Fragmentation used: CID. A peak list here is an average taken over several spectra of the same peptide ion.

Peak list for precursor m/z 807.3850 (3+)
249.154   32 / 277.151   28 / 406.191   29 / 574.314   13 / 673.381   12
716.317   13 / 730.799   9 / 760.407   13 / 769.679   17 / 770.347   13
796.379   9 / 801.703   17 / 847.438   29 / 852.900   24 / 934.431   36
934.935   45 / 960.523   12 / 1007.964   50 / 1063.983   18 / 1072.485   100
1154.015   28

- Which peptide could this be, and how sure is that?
  IYEFYNDQHSYLSSVGVDGVK
Est. probability: 99%

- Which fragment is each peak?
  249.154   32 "a2" / 277.151   28 "b2" / 406.191   29 "b3" / 574.314   13 "y6" / 673.381   12 "y7"
716.317   13 "b5" / 730.799   9 "b11++" / 760.407   13 "y8" / 769.679   17 "y20+++" / 770.347   13 "unassigned"
796.379   9 "unassigned" / 801.703   17 "prec-NH3+++" / 847.438   29 "y9" / 852.900   24 "y16++" / 934.431   36 "y17++"
934.935   45 "y17++ 13C" / 960.523   12 "y10" / 1007.964   50 "y18++" / 1063.983   18 "unassigned" / 1072.485   100 "y19++"
1154.015   28 "y20++"